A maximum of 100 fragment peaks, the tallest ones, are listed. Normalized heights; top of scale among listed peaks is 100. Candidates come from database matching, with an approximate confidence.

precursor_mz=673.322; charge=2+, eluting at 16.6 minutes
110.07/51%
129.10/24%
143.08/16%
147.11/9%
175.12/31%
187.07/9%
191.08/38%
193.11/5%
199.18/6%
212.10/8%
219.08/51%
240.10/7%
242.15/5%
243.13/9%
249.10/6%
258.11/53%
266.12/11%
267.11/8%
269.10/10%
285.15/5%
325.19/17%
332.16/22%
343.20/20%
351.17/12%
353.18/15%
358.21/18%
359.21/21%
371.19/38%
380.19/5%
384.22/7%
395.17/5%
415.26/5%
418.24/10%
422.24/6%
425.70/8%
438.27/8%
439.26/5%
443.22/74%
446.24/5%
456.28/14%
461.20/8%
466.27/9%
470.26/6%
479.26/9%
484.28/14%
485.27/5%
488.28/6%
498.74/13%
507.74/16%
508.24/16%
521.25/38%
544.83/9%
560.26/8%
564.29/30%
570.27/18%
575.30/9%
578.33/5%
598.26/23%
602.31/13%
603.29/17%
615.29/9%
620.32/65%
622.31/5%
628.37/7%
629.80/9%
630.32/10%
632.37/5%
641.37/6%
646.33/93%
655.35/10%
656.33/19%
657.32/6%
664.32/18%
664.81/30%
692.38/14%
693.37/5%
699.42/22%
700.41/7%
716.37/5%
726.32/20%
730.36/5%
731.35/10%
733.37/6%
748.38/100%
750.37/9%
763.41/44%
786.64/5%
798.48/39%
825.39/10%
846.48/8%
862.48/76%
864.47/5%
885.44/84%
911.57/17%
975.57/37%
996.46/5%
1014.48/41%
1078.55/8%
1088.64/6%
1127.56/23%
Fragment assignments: 748.38 (y7); 885.44 (y8); 443.22 (y8(2+)); 620.32 (y6); 219.08 (b2); 110.07 (imm(H)); 1014.48 (y9); 521.25 (y5); 191.08 (a2); 175.12 (y1); 564.29 (y10(2+)); 664.81 (parent-NH3(2+)); 598.26 (b5); 1127.56 (y10); 332.16 (b3); 726.32 (b6); 664.32 (parent-H2O(2+)); 570.27 (a5); 603.29 (y6-NH3); 508.24 (y9(2+) iso1); 507.74 (y9(2+)); 498.74 (y9-H2O(2+)); 602.31 (y6-H2O); 266.12 (int. HQ); 418.24 (y4); 825.39 (b7); 731.35 (y7-NH3); 629.80 (y11(2+)); 243.13 (int. LE); 267.11 (int. EH); 461.20 (b4); 249.10 (int. EH-H2O); 395.17 (int. EHQ); 380.19 (int. LEH)
Top hit: SMLEHQVCGSVR
Conf.: 99%
Modified residues: none
Elemental formula: C54H92N18O18S2
Theoretical neutral mass: 1344.6278 Da
Share of listed intensity explained: 50%
Bond coverage: 9 of 11
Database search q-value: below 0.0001
Protein: Malonyl CoA-acyl carrier protein transacylase (Amuc_1507, B2UL55)
Taxon: Akkermansia muciniphila
Likely interfering peptide: EGALIVANVKGM(ox)K, charge 2, m/z 673.38; its peaks: 147.11 (y1); 187.07 (b2); 258.11 (b3); 351.17 (y3); 371.19 (b4); 479.26 (y4); 484.28 (b5); 692.38 (y6); 763.41 (y7); 862.48 (y8); 975.57 (y9); 1088.64 (y10)

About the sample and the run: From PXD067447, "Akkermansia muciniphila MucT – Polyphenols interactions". The sample comes from Akkermansia muciniphila ATCC BAA-835. Sample details: strain: MucT (ATCC BAA-835); material: cells; medium: basal medium; treatment: vehicle control; time: 21 h. Protease: trypsin. Data were collected with HCD fragmentation on Orbitrap Exploris 480.